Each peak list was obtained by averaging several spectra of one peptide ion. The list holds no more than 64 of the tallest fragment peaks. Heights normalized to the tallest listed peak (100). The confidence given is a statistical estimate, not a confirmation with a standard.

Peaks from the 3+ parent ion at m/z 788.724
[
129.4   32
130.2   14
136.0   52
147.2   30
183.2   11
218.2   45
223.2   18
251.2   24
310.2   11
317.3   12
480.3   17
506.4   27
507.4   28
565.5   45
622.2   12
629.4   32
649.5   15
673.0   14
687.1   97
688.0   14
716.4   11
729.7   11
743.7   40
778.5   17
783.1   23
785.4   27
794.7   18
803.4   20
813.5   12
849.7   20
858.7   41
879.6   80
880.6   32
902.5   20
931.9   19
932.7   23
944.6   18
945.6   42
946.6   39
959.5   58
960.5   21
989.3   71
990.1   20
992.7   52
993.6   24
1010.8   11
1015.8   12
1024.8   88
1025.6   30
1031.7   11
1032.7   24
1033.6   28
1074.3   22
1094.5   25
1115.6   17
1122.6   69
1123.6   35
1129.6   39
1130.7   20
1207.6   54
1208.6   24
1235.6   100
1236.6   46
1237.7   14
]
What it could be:
1. RENNDSSVGYIHITEFNAVAK (confidence 99%)
PTMs: none; Elemental formula: C102H158N30O35; Calculated mass: 2363.1506 Da; Cleavages seen: 16 of 20
Ions assigned:
  136.0 imm. Y
  147.2 y1
  218.2 y2
  317.3 y3
  480.3 b9(2+)
  565.5 y10(2+)
  622.2 y11(2+)
  629.4 b5
  649.5 y6
  687.1 b12(2+)
  716.4 b6
  743.7 b13(2+)
  778.5 y7
  783.1 precursor-H2O(3+)
  785.4 b7-H2O
  803.4 b7
  858.7 b15(2+)
  879.6 y8
  880.6 y8 M+1
  902.5 b8
  931.9 b16(2+)
  959.5 b9
  960.5 b9 M+1
  989.3 b17(2+)
  992.7 y9
  993.6 y9 M+1
  1024.8 b18(2+)
  1074.3 b19(2+)
  1122.6 b10
  1123.6 b10 M+1
  1129.6 y10
  1130.7 y10 M+1
  1235.6 b11
  1236.6 b11 M+1

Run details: Species of origin: Zea mays. Fragmentation = HCD. Fragment m/z values are accurate only to about 0.5.